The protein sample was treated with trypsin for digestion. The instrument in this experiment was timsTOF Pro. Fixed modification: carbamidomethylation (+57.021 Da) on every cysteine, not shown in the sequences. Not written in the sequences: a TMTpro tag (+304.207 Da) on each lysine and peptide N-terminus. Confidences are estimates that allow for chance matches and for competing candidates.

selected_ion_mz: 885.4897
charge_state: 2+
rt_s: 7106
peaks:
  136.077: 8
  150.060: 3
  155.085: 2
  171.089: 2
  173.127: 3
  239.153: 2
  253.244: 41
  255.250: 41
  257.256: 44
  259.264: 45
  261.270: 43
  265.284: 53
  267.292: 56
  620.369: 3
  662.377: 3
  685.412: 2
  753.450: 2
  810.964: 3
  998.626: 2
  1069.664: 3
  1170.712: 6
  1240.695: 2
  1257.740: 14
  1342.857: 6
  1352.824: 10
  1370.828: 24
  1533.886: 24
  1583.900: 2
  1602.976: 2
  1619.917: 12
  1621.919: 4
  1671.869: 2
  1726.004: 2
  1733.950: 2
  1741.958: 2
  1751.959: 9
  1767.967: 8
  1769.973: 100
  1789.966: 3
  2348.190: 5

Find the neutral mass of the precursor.
The neutral mass is 1768.965 Da, from (m/z − 1.00728) × 2.

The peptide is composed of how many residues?
Number of residues: 10.

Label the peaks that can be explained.
150.060,y1
998.626,b3
1069.664,b4
1170.712,b5
1257.740,b6
1370.828,b7
1533.886,b8
810.964,b9++
620.369,b6-H2O++
1352.824,b7-H2O
1769.973,parent
136.077,imm Y

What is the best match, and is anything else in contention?
KNFATSLYSM [high, 99%]

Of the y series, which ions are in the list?
y1.

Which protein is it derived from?
Annexin (H671_1g1311, A0A061IML2), residues 434 to 443; number of other genes with the same peptide: 1.

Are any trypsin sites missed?
No cut occurred after K1, so the count is 1.